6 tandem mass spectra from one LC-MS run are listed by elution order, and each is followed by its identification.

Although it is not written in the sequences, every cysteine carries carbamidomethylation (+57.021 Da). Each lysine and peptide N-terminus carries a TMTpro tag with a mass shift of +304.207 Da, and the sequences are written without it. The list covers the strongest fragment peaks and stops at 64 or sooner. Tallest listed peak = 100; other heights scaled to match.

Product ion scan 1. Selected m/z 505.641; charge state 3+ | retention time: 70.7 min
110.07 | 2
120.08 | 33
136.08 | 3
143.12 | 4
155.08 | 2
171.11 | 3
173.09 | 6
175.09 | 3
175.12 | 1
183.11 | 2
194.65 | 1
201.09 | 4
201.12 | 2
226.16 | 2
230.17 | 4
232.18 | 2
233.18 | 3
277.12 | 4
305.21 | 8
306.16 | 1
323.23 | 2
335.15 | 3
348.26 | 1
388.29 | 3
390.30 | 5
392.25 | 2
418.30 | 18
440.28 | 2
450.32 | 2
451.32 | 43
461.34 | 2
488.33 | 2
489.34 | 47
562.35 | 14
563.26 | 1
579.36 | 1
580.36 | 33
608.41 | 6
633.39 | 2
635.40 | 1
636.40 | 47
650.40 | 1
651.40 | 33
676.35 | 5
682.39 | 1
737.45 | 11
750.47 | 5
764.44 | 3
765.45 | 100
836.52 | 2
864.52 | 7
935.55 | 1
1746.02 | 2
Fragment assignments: 451.32 = y1 +K; 226.16 = y1²⁺; 580.36 = y2 +E; 651.40 = y3 +A; 750.47 = y4 +V; 418.30 = b1 +L; 489.34 = b2 +A; 636.40 = b3 +F; 765.45 = b4 +E; 864.52 = b5 +V; 935.55 = b6 +A; 562.35 = y2-H2O; 633.39 = y3-H2O; 390.30 = a1; 461.34 = a2; 608.41 = a3; 737.45 = a4; 836.52 = a5; 143.12 = int. VA-CO; 171.11 = int. VA; 173.09 = int. AE-CO; 201.09 = int. AE; 277.12 = int. FE; 120.08 = Imm-F; 305.21 = cleaved tag
Interpretation: LAFEVAEK
Estimated confidence: secure
Modifications: only the fixed ones
Calculated monoisotopic mass: 1513.9001 Da
Protein: MICAL-like protein 1 (Micall1, D3ZQL6)
Order taken from the database: none

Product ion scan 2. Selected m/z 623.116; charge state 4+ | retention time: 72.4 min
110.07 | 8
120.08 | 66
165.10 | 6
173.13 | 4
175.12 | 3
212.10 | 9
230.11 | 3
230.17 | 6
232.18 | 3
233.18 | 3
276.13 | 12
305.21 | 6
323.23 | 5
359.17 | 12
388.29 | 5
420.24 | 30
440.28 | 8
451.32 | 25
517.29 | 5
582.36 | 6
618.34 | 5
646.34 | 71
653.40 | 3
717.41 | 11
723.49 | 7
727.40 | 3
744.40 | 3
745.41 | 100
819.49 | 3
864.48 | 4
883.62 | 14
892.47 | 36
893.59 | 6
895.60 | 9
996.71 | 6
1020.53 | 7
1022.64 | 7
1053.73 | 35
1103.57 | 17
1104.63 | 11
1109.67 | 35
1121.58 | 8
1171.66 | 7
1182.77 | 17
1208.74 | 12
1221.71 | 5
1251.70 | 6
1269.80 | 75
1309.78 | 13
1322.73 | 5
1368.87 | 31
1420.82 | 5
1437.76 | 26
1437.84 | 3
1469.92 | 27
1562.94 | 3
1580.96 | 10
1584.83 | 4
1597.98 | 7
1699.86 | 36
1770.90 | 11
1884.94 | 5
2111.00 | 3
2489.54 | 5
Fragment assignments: 451.32 = y1 +K; 883.62 = y2 +K; 996.71 = y3 +L; 1053.73 = y4 +G; 1182.77 = y5 +E; 1269.80 = y6 +S; 1368.87 = y7 +V; 1469.92 = y8 +T; 1597.98 = y9 +Q; 582.36 = y10³⁺ +F; 420.24 = b1 +D; 517.29 = b2 +P; 646.34 = b3 +E; 745.41 = b4 +V; 892.47 = b5 +F; 1020.53 = b6 +Q; 1121.58 = b7 +T; 1580.96 = y9-NH3; 727.40 = b4-H2O; 1103.57 = b7-H2O; 618.34 = a3; 717.41 = a4; 864.48 = a5; 212.10 = int. QT-H2O; 230.11 = int. QT; 276.13 = int. FQ; 120.08 = Imm-F; 305.21 = cleaved tag
Interpretation: DPEVFQTVSEGLKK
Estimated confidence: secure
Modifications: only the fixed ones
Calculated monoisotopic mass: 2488.4359 Da
Protein: EH domain-containing protein 3 (Ehd3, Q8R491)
Order taken from the database: none

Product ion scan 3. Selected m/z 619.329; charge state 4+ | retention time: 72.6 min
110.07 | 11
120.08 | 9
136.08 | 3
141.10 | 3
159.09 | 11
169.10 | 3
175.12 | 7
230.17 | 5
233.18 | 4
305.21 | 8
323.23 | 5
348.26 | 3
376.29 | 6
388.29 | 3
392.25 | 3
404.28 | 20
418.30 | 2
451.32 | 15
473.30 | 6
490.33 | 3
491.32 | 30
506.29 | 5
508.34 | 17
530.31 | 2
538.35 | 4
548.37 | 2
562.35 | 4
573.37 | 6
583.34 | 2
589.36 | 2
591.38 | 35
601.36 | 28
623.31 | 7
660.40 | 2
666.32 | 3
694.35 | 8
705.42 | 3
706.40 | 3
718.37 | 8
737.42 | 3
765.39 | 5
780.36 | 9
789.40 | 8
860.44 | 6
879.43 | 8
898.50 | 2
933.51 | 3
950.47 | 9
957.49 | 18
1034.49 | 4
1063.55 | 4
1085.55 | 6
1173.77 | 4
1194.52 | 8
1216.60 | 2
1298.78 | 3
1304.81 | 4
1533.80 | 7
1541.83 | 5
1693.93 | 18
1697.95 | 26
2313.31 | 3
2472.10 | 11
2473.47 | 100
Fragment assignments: 175.12 = y1 +R; 530.31 = y5; 718.37 = y7 +GM; 789.40 = y8 +A; 860.44 = y9 +A; 957.49 = y10 +P; 1085.55 = y12 +GA; 392.25 = b1 +S; 506.29 = b2 +N; 666.32 = b3 +C; 780.36 = b4 +N; 879.43 = b5 +V; 950.47 = b6 +A; 1063.55 = b7 +I; 305.21 = cleaved tag
Interpretation: SNCNVAIINVGAPAAGMNAAVR
Estimated confidence: secure
Modifications: only the fixed ones
Calculated monoisotopic mass: 2473.2854 Da
Protein: ATP-dependent 6-phosphofructokinase, platelet type (Pfkp, P47860)
Order taken from the database: I8-V10, G11-A12, G16-M17, N18-V21

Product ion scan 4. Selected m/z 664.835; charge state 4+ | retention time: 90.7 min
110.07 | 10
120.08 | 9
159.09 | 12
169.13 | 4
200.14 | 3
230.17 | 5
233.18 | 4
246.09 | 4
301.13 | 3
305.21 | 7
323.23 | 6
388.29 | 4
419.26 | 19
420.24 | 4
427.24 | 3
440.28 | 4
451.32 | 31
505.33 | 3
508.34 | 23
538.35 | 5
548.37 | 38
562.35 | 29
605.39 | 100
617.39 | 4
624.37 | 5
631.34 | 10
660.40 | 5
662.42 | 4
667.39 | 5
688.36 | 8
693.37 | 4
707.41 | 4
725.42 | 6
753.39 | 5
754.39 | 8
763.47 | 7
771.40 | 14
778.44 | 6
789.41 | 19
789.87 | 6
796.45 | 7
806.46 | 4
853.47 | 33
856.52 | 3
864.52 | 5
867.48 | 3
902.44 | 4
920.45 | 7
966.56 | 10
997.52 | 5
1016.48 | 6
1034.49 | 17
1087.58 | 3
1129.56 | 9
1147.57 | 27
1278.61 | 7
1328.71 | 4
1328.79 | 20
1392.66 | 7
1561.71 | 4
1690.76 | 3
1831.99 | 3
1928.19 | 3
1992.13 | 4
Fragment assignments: 451.32 = y1 +K; 508.34 = y2 +G; 605.39 = y3 +P; 419.26 = b1 +N; 631.34 = b3 +PD; 688.36 = b4 +G; 789.41 = b5 +T; 920.45 = b6 +M; 1034.49 = b7 +N; 1147.57 = b8 +L; 1278.61 = b9 +M; 1392.66 = b10 +N; 771.40 = b5-H2O; 902.44 = b6-H2O; 1016.48 = b7-H2O; 1129.56 = b8-H2O; 1561.71 = b11-NH3; 1690.76 = b12-NH3; 246.09 = int. MN; 301.13 = int. NW; 159.09 = Imm-W; 305.21 = cleaved tag
Interpretation: NPDGTMNLMNWECAIPGK
Estimated confidence: secure
Modifications: only the fixed ones
Calculated monoisotopic mass: 2655.3104 Da
Protein: SUMO-conjugating enzyme UBC9 (Ube2i, P63281)
Order taken from the database: P2-D3, W11-I15

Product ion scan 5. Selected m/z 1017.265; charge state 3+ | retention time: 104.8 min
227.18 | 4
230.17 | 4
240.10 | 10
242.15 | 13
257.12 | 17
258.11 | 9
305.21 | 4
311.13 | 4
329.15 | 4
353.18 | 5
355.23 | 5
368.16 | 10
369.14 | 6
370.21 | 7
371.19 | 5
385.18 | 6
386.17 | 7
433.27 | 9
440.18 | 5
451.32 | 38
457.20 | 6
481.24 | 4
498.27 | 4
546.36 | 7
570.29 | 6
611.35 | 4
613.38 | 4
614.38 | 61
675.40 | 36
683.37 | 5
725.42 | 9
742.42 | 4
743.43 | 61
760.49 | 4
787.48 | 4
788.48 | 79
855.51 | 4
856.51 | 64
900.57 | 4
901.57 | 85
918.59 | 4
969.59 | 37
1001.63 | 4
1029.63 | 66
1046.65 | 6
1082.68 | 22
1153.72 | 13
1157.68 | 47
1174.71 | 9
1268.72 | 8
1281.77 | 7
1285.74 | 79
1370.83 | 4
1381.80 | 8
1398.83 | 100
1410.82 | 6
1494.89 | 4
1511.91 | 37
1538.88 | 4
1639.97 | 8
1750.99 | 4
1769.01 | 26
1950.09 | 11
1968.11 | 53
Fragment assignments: 451.32 = y1 +K; 614.38 = y2 +Y; 743.43 = y3 +E; 856.51 = y4 +L; 969.59 = y5 +L; 1082.68 = y6 +L; 1153.72 = y7 +A; 1281.77 = y8 +Q; 1410.82 = y9 +E; 1538.88 = y10 +Q; 433.27 = b1 +Q; 546.36 = b2 +L; 675.40 = b3 +E; 788.48 = b4 +I; 901.57 = b5 +L; 1029.63 = b6 +Q; 1157.68 = b7 +Q; 1285.74 = b8 +Q; 1398.83 = b9 +L; 1511.91 = b10 +L; 1639.97 = b11 +Q; 1769.01 = b12 +E; 1968.11 = b14 +QA; 725.42 = y3-H2O; 1268.72 = b8-NH3; 1381.80 = b9-NH3; 1494.89 = b10-NH3; 1750.99 = b12-H2O; 1950.09 = b14-H2O; 760.49 = a4; 1001.63 = a6; 1370.83 = a9; 227.18 = int. IL; 240.10 = int. QE-H2O; 242.15 = int. LQ; 257.12 = int. QQ; 258.11 = int. QE; 311.13 = int. EQA-H2O; 329.15 = int. EQA; 353.18 = int. LQE-H2O; 355.23 = int. ILQ; 368.16 = int. QEQ-H2O; 370.21 = int. LQQ; 371.19 = int. LQE; 385.18 = int. QQQ; 386.17 = int. QEQ; 457.20 = int. QEQA; 498.27 = int. LQQQ; 305.21 = cleaved tag
Interpretation: QLEILQQQLLQEQALLLEYK
Estimated confidence: secure
Modifications: only the fixed ones
Calculated monoisotopic mass: 3048.7720 Da
Protein: non-specific serine/threonine protein kinase (Mink1, A0A0G2JV77)
Order taken from the database: none

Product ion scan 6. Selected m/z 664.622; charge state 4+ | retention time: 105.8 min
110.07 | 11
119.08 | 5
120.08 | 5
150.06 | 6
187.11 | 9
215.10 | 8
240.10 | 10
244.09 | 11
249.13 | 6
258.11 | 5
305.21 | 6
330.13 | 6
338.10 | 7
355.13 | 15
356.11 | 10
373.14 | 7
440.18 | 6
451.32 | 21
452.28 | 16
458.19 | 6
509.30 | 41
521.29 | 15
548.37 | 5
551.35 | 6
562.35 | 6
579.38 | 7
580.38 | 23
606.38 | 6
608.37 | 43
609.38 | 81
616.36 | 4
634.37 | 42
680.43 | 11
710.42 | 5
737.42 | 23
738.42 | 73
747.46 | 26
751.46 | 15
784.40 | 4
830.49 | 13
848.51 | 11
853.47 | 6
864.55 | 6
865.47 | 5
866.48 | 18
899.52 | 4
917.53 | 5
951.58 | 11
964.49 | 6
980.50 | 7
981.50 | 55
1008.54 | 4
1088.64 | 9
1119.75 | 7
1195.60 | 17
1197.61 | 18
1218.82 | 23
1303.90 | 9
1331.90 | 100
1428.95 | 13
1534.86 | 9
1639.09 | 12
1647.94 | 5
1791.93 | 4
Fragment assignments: 451.32 = y1 +K; 579.38 = y2 +Q; 680.43 = y3 +T; 751.46 = y4 +A; 864.55 = y5 +I; 951.58 = y6 +S; 1088.64 = y7 +H; 1534.86 = y11; 1647.94 = y12 +L; 521.29 = b2 +ES; 634.37 = b3 +L; 747.46 = b4 +L; 848.51 = b5 +T; 1008.54 = b6 +C; 1791.93 = b13; 562.35 = y2-NH3; 616.36 = b3-H2O; 830.49 = b5-H2O; 606.38 = a3; 110.07 = Imm-H; 120.08 = Imm-F; 305.21 = cleaved tag
Interpretation: ESLLTCLADLFHSIATQK
Estimated confidence: secure
Modifications: only the fixed ones
Calculated monoisotopic mass: 2654.4599 Da
Order taken from the database: E1-S2, A8-F11

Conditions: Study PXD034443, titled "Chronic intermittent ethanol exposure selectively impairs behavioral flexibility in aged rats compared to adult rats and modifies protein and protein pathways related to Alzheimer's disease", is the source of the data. Sample species: Rattus norvegicus. Recorded for this sample: material: hippocampus; time: aged (70 weeks old at start); tmt mix: ethanol gavage and water gavage rats; fraction: 7. The peptides come from proteins digested with trypsin. Instrument = Q Exactive HF.